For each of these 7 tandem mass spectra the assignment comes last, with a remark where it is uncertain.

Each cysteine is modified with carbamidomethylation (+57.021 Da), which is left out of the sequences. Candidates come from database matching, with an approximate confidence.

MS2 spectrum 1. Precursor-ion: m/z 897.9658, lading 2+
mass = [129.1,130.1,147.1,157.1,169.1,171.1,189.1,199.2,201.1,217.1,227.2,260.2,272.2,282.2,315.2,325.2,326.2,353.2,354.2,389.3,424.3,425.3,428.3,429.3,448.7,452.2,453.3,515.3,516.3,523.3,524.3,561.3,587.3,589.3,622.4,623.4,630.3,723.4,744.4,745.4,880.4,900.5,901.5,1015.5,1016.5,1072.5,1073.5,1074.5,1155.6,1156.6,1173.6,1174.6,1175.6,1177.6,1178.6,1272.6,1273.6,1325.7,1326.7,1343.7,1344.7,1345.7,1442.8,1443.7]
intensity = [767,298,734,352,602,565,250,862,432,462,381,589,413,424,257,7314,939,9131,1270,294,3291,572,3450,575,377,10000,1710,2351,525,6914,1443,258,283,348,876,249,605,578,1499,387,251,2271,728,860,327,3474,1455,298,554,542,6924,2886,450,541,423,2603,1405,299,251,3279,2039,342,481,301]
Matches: unassigned

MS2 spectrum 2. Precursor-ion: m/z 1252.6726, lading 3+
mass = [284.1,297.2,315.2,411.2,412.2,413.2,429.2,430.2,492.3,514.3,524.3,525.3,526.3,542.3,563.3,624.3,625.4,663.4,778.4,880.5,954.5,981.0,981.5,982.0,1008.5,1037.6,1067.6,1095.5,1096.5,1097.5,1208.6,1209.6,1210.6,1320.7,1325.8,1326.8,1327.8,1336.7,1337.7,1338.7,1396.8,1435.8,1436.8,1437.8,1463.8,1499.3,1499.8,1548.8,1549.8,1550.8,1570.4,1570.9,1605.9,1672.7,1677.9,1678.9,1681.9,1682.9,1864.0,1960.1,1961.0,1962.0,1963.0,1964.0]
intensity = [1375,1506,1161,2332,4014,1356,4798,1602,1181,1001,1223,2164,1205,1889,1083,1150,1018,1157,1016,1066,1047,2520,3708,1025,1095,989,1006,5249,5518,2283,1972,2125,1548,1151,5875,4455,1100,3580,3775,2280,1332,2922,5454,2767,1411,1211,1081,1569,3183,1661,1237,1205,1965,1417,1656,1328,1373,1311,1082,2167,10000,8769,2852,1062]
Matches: unknown

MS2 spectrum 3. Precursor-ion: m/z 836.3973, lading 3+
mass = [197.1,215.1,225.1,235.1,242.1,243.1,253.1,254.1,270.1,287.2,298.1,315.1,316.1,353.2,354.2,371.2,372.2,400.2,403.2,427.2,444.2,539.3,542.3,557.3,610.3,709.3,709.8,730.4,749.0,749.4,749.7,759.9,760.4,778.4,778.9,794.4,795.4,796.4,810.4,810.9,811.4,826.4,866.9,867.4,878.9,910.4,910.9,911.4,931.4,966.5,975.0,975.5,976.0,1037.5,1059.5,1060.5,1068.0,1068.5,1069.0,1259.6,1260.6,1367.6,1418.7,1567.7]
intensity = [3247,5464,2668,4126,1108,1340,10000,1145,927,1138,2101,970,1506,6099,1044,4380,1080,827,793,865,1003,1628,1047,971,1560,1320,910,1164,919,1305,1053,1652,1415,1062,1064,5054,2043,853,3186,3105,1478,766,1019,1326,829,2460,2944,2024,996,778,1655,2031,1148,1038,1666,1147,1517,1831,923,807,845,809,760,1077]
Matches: not identified

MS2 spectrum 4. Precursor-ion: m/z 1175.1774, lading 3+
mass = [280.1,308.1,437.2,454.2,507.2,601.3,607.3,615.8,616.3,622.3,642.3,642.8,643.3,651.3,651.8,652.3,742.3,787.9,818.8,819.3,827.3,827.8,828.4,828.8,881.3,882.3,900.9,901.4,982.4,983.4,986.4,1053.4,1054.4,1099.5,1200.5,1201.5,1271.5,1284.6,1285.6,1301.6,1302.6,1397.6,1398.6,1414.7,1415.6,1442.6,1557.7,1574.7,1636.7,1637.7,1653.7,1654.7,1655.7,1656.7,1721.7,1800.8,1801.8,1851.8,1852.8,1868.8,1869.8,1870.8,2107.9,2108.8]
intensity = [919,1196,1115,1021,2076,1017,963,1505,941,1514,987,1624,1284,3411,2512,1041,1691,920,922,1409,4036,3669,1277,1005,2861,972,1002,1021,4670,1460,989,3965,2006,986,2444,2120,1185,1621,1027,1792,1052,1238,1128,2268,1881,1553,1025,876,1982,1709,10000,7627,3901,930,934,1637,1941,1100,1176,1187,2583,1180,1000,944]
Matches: not identified

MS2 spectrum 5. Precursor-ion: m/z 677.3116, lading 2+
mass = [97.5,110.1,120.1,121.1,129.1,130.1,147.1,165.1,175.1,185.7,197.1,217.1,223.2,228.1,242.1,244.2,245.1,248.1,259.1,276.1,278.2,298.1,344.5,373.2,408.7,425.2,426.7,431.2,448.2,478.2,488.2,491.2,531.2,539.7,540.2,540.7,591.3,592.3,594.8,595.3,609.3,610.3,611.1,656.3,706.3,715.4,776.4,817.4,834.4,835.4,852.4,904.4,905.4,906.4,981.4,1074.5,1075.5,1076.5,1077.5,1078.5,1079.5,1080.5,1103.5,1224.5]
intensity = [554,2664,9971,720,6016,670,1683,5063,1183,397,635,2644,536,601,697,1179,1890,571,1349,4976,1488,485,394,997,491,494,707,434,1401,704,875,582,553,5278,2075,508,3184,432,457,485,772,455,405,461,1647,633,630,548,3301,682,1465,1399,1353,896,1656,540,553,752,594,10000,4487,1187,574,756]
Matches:
* FQPFQDGSSGQR, probability 0.90
Theoretical neutral mass: 1352.6109 Da; Order not shown by the fragments: F1-Q2, G7-Q11
Peaks accounted for: 175.1 [y1], 591.3 [y6], 706.3 [y7], 834.4 [y8], 981.4 [y9], 491.2 [y9^2+], 1078.5 [y10], 539.7 [y10^2+], 276.1 [b2], 373.2 [b3], 817.4 [y8-NH3], 408.7 [y8-H2O^2+], 259.1 [b2-NH3], 248.1 [a2], 592.3 [y6 13C], 835.4 [y8 13C], 1079.5 [y10 13C]

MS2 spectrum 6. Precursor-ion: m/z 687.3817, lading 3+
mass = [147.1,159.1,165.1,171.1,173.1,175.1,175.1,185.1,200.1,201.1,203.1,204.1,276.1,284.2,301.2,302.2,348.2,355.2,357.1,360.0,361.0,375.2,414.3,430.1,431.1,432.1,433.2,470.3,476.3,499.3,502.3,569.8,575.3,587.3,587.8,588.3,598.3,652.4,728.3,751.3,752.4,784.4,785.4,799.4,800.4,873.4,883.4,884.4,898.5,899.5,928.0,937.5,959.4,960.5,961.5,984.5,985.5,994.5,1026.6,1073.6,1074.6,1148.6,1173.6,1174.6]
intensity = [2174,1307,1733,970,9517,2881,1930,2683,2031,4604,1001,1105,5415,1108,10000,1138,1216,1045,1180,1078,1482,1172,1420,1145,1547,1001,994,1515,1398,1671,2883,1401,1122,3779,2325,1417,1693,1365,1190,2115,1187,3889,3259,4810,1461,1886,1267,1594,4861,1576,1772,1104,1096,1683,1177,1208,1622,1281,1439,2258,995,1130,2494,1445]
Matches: no confident match

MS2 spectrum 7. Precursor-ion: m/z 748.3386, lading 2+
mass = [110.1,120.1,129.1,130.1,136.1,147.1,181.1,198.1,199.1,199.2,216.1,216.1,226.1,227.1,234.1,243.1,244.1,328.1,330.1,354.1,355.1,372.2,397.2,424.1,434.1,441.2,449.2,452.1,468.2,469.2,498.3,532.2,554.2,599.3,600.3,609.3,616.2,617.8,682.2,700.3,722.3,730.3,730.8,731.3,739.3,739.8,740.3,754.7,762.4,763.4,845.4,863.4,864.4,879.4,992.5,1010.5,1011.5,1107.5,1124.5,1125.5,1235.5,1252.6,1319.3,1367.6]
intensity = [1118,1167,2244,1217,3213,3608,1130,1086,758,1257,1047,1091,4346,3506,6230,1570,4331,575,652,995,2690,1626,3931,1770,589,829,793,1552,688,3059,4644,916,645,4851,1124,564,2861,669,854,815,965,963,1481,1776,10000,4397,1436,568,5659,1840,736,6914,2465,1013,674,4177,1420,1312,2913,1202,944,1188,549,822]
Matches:
* Y[+79.9663]KSLCMFEIPK, probability 0.85
* KY[+79.9663]SLCMFEIPK, probability 0.15
Theoretical neutral mass: 1494.6652 Da; Order not shown by the fragments: Y1-K2, S3-M6, E8-I9
Peaks accounted for, taking the likeliest candidate: 147.1 [y1], 244.1 [y2], 1124.5 [y9], 372.2 [b2], 863.4 [b6], 1010.5 [b7], 129.1 [y1-H2O], 226.1 [y2-H2O], 468.2 [y4-H2O], 1107.5 [y9-NH3], 354.1 [b2-H2O], 355.1 [b2-NH3], 441.2 [b3-H2O], 554.2 [b4-H2O], 845.4 [b6-H2O], 992.5 [b7-H2O], 216.1 [a1], 1235.5 [b9-NH3 or y10-NH3], 1252.6 [b9 or y10], 739.3 [parent-H2O^2+], 120.1 [imm. F], 864.4 [b6 13C], 1011.5 [b7 13C], 1125.5 [y9 13C]

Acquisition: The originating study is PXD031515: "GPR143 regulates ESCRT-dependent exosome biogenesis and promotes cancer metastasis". Organism: Homo sapiens. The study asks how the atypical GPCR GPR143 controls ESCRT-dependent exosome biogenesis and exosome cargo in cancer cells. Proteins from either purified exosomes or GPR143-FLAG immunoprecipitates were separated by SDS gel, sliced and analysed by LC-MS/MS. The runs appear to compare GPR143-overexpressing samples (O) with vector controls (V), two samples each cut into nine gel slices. Instrument for these spectra: Q Exactive. Fragment m/z values are accurate only to about 0.5.